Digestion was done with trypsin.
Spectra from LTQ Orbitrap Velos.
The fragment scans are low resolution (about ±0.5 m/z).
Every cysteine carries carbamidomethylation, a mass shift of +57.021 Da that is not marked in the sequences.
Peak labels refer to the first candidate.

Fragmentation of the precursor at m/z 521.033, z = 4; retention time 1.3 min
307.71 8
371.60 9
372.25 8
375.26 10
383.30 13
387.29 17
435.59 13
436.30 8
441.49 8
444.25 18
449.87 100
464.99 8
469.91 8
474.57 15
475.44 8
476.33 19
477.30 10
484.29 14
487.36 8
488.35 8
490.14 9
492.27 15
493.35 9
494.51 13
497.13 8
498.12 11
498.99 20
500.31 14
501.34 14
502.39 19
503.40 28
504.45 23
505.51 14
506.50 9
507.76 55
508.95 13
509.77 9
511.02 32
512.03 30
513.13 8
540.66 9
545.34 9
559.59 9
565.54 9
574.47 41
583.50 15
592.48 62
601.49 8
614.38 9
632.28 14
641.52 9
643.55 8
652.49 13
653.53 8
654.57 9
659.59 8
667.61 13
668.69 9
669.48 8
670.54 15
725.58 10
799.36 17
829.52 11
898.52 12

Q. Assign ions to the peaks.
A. 449.87 b8^2, 592.48 y11^2, 444.25 y4, 387.29 y3, 799.36 b7, 670.54 y13^2, 632.28 y6, 898.52 b8, 725.58 b13^2, 545.34 y5, 487.36 y9^2

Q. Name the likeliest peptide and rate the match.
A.
- RIEELTGVPIDIISTGPDR, probability 99%

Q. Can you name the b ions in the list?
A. b7, b8 and b13.

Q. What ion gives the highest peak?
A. m/z 449.87 is due to b8^2, that is, the first 8 residues (RIEELTGV), charge 2+.

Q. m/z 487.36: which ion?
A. Peak at m/z 487.36, assigned y9^2: the last 9 residues (DIISTGPDR), charge 2+.

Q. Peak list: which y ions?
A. y3, y4, y5, y6, y9, y11 and y13.